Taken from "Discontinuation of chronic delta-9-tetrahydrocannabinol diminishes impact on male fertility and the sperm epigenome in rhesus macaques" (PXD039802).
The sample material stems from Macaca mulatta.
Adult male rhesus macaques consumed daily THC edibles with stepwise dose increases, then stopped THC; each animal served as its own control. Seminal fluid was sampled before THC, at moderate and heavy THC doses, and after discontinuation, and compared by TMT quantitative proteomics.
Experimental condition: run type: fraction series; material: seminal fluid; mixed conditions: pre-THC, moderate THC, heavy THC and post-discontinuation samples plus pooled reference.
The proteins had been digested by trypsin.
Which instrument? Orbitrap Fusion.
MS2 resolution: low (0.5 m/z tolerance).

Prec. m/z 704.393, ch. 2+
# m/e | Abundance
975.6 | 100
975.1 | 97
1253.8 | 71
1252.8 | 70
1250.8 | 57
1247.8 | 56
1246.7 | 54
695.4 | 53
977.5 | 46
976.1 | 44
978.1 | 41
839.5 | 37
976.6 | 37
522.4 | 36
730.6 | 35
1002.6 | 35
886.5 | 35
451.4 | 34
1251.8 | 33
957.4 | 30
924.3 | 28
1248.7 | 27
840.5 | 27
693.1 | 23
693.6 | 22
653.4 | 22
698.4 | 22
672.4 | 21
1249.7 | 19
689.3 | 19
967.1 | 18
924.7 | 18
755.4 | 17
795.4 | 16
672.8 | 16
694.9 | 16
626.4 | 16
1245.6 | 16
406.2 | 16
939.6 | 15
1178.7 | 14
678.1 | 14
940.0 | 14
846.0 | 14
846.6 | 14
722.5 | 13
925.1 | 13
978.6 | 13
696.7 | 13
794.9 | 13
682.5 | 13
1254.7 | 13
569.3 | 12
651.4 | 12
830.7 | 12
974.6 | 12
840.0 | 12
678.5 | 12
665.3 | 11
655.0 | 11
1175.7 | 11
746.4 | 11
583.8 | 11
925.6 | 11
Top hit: (tmtpro)-TYGEMAK(tmtpro), 99%
Molecular formula: C50[13C]14H104N10[15N]4O18S; Theoretical neutral mass: 1406.7725 Da; Explained intensity: 21%; Bond coverage: 6 of 6; Observed mass: 1406.771 Da
Interpreted peaks: 406.2 [b1]; 451.4 [y1]; 522.4 [y2]; 569.3 [b2]; 626.4 [b3]; 653.4 [y3]; 695.4 [precursor-H2O++]; 755.4 [b4]; 839.5 [y5]; 886.5 [b5]; 939.6 [b6-H2O]; 957.4 [b6]; 1002.6 [y6]